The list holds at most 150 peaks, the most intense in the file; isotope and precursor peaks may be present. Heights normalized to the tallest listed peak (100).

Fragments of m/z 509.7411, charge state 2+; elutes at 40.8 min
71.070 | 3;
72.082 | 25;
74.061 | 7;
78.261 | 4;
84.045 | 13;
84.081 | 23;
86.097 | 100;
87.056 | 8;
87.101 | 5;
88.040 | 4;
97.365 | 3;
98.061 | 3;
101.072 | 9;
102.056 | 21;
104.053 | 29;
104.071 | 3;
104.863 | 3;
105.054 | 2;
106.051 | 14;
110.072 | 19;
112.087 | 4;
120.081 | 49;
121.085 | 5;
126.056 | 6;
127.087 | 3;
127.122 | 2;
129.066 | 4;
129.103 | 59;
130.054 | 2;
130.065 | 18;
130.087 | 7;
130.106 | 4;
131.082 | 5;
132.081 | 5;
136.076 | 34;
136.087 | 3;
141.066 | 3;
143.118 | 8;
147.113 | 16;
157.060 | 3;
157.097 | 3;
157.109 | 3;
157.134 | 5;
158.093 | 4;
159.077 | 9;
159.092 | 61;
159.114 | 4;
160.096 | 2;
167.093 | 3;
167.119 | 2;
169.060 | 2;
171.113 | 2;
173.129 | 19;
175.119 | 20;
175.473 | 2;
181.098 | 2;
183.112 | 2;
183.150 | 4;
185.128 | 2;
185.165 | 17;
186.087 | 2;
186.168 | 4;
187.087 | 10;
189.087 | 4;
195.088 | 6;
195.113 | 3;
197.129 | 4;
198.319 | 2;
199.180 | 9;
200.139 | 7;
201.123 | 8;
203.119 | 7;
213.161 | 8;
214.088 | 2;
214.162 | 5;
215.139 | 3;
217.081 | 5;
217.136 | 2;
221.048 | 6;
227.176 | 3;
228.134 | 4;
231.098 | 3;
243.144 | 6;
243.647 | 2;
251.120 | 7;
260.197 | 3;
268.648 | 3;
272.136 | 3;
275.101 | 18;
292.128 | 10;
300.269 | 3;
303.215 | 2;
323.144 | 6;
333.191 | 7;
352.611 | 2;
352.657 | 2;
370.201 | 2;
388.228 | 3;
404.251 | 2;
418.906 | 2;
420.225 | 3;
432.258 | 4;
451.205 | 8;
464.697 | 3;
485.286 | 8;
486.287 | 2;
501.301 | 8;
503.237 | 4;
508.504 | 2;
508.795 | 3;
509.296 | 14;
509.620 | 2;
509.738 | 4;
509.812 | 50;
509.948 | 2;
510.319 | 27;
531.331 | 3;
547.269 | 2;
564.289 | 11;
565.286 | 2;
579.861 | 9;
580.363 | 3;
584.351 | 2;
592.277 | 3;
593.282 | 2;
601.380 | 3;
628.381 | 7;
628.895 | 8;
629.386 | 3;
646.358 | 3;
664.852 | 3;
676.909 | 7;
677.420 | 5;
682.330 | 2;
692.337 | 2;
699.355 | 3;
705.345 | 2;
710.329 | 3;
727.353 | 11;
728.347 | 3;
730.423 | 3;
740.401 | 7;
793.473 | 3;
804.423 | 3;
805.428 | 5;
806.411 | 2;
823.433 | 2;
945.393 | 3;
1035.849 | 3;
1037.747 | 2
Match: GHQQLYWS
ID confidence: 75%
Other contenders: none
Measured neutral mass: 1017.468 Da
Peak identities: imm Q-NH3 (84.05), imm L/I (86.10), imm L/I M+1 (87.10), y1-H2O (88.04), imm Q (101.07), y1 (106.05), imm H (110.07), imm Y (136.08), imm W (159.09), imm W M+1 (160.10), a2 (167.09), b2 (195.09), y2 (292.13), b3 (323.14), b4 (451.21), p++ (509.74), b5-NH3 (547.27), b5 (564.29), a6 (699.36), b6-NH3 (710.33), b6 (727.35)

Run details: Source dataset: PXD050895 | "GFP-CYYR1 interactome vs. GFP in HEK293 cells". The sample originates from Homo sapiens. Recorded for this sample: strain: HEK293; material: cell lysate; extract: GFP-Trap affinity pull-down. The proteins underwent trypsin digestion. For these measurements the instrument was Q Exactive HF-X and fragmentation was done by HCD.